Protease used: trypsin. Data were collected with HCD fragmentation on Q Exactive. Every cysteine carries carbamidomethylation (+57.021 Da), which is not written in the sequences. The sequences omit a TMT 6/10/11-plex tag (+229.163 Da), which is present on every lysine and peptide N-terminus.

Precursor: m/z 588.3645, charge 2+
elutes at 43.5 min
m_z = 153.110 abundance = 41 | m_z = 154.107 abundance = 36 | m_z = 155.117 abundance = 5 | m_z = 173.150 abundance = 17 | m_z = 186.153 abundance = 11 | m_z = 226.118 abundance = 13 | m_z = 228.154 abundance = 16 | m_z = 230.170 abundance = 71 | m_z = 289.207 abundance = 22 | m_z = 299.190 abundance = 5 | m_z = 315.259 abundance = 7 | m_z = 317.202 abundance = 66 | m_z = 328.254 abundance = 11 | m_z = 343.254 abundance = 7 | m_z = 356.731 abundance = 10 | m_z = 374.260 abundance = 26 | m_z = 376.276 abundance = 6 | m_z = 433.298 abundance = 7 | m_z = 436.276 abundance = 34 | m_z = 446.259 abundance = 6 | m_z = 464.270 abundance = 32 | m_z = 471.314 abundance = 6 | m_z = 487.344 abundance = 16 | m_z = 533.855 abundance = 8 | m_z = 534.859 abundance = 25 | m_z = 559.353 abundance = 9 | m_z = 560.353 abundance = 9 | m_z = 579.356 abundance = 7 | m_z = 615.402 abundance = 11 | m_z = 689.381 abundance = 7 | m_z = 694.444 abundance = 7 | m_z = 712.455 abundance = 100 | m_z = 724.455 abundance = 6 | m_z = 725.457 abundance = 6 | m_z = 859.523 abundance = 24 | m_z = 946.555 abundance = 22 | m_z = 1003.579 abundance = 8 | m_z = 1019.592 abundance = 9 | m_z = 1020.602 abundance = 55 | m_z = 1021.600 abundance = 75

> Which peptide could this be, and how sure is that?
SFPPAAK (confidence 0.95)

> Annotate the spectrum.
y5 712.455
cleaved tag 230.170
b1 317.202
a2 436.276
b2 464.270
y6 859.523
a1 289.207
y4 615.402
y5^2 356.731
parent-H2O^2 579.356
b2-H2O 446.259
y1 376.276

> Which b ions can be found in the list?
b1 and b2.